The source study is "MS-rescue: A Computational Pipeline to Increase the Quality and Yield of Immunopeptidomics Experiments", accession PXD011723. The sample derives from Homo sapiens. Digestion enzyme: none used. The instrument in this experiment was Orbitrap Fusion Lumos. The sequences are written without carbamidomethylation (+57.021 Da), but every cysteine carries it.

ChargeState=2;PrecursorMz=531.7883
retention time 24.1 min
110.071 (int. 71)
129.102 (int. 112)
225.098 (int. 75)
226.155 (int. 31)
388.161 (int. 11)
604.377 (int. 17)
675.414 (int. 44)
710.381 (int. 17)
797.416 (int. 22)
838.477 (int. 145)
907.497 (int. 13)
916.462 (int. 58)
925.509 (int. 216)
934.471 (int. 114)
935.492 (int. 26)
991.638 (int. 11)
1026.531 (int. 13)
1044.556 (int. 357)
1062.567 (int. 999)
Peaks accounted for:
  604.377 y5
  675.414 y6
  838.477 y7
  925.509 y8
  225.098 b2
  388.161 b3
  916.462 b8
  129.102 y1-H2O
  907.497 y8-H2O
  1062.567 p
  110.071 immonium H
Best match: HSYATSIRK (99%)
Explained intensity: 75%
Bond coverage: 5 of 8
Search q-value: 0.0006
Protein match: Isocitrate dehydrogenase [NAD] subunit gamma, mitochondrial (IDH3G, P51553)
Residues: 342-350
Organism: Homo sapiens